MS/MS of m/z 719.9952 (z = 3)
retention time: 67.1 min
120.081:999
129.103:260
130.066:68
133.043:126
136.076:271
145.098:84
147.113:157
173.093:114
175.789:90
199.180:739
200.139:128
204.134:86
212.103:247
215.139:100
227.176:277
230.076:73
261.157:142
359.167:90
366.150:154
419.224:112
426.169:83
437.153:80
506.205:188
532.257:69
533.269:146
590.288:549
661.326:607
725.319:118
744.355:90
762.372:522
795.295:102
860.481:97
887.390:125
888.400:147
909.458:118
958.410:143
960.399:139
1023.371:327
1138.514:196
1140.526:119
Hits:
- IIPNFM[+15.9949]C[+57.0215]QGGDFTAGNGTGGK, probability 0.99
Modified residues: oxidation on M6 and carbamidomethylation on C7; Molecular formula: C91H140N26O31S2; Theoretical neutral mass: 2156.9619 Da; Precursor error: +0.9 ppm; Matched intensity: 68%; Cleavages seen: 10 of 20; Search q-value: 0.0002; Precursor neutral mass: 2156.964 Da
Matched peaks: 120.081 is F immonium; 129.103 is y1-H2O+; 133.043 is C(cam) immonium; 147.113 is y1+; 173.093 is y4-NH3++; 199.180 is a2+; 204.134 is y2+; 212.103 is int(PN); 227.176 is b2+; 230.076 is int(GGD); 261.157 is y3+; 419.224 is y5+; 506.205 is int(PNFM[+15.9949]); 533.269 is y6+; 590.288 is y7+; 661.326 is y8+; 744.355 is y9-H2O+; 762.372 is y9+; 1138.514 is y13+

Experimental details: Digestion was done with trypsin. What were the spectra measured on? Q Exactive HF.